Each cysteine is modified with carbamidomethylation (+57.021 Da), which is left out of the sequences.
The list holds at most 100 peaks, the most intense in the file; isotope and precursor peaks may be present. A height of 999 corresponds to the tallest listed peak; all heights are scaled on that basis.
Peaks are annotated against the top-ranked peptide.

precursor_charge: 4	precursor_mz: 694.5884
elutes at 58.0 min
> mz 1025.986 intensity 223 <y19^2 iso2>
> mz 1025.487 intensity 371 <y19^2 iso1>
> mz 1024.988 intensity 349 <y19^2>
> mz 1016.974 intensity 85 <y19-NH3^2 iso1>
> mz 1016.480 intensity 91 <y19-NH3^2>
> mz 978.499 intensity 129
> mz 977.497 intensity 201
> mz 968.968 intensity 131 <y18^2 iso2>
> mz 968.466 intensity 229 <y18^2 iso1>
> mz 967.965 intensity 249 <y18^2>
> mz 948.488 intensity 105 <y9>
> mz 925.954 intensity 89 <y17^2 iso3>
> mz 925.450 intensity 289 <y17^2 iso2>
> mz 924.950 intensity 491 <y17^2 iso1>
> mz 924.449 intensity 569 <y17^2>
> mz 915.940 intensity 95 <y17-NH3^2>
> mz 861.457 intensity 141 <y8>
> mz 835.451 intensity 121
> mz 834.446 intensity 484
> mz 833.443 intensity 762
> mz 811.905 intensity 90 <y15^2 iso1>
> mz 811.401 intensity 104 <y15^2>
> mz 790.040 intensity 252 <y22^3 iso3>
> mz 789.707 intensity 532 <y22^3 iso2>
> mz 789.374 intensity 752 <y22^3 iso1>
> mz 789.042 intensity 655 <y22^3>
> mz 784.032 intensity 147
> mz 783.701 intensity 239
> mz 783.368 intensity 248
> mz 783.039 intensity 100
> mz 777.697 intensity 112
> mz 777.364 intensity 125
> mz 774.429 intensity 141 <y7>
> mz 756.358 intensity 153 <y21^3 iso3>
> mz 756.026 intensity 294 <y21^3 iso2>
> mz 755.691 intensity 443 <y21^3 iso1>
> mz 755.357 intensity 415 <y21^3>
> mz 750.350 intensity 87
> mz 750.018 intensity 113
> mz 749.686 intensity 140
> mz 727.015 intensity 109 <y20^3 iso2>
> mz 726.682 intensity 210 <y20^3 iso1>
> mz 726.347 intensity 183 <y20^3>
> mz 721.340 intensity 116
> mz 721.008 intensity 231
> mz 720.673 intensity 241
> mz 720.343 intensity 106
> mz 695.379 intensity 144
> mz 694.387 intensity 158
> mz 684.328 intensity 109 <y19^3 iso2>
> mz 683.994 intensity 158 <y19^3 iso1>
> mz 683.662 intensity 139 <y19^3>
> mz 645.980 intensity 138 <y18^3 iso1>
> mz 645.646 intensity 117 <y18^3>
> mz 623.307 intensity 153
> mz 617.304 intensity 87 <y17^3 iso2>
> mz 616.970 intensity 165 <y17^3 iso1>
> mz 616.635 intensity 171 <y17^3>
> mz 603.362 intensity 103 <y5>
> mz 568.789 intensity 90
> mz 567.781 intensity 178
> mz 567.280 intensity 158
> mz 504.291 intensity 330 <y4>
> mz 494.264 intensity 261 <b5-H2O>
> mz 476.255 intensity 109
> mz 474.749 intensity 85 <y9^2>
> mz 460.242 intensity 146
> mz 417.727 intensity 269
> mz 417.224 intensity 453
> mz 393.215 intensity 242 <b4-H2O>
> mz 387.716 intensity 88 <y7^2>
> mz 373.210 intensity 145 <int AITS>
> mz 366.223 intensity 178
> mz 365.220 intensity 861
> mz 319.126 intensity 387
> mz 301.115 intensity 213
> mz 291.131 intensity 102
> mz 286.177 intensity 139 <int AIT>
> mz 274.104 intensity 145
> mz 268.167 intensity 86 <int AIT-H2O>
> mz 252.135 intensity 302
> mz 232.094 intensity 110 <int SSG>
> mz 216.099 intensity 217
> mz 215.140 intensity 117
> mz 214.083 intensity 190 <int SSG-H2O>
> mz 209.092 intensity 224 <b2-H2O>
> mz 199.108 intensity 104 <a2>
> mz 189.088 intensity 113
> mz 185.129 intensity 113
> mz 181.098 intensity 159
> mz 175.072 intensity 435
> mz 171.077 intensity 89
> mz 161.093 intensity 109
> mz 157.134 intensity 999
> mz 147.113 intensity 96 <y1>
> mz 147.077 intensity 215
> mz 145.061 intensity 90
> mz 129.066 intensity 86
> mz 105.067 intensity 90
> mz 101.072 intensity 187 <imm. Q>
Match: EPAITSQNSPEAREESTSSGNVSNRK
Probability correct: 0.99
Other possibilities: -
Mods: none
Chemical formula: C110H183N37O47
Calculated mass: 2774.3067 Da
Backbone bonds with an ion: 13 of 25
Organism: Homo sapiens
Order taken from the database: E1-I4, P10-E11, A12-T17, G20-N21, S23-R25

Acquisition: The sample was obtained from Homo sapiens. The sample: material: colorectal tissue, microdissected cells (FFPE); clinical group: cancer. Proteolysis: trypsin. The peptide ions were fragmented by HCD.